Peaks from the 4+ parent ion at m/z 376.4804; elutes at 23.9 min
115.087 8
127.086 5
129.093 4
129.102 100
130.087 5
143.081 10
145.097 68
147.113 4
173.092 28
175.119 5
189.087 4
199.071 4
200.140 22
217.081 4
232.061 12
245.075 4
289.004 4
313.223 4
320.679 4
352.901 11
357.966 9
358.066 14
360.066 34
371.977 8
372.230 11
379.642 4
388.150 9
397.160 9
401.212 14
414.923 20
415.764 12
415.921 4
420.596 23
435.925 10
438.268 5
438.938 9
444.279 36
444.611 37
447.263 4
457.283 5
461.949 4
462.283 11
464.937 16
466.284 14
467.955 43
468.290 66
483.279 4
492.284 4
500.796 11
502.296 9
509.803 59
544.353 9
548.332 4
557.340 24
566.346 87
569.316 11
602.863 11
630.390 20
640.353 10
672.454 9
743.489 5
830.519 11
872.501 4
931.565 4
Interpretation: TAAKLSTSAKRIQK
Confidence in the match: 99%
Monoisotopic mass: 1501.8940 Da; Precursor error: -1.0 ppm; Share of listed intensity explained: 72%; From protein: Ubiquitin-conjugating enzyme E2 E2 (UBE2E2, Q96LR5); Protein's organism: Homo sapiens; Order not fixed by the main ion series: R11-Q13
Annotated peaks: 115.087 = int(AA-CO); 129.102 = y1-H2O; 130.087 = y1-NH3; 143.081 = int(AA); 145.097 = a2; 147.113 = y1; 173.092 = b2; 189.087 = int(ST); 200.140 = int(AK); 313.223 = int(AKL); 371.977 = parent-H2O^4; 372.230 = b4; 415.764 = y7^2; 420.596 = y11^3; 444.279 = y12^3; 444.611 = y12^3 M+1; 457.283 = y8-H2O^2; 466.284 = y8^2; 467.955 = y13^3; 468.290 = y13^3 M+1; 500.796 = y9-H2O^2; 509.803 = y9^2; 544.353 = y4; 557.340 = y10-H2O^2; 566.346 = y10^2; 630.390 = y11^2; 672.454 = y5; 743.489 = y6; 830.519 = y7; 931.565 = y8

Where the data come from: Species sampled: Homo sapiens. The proteins had been digested by trypsin. Fragmentation method: HCD.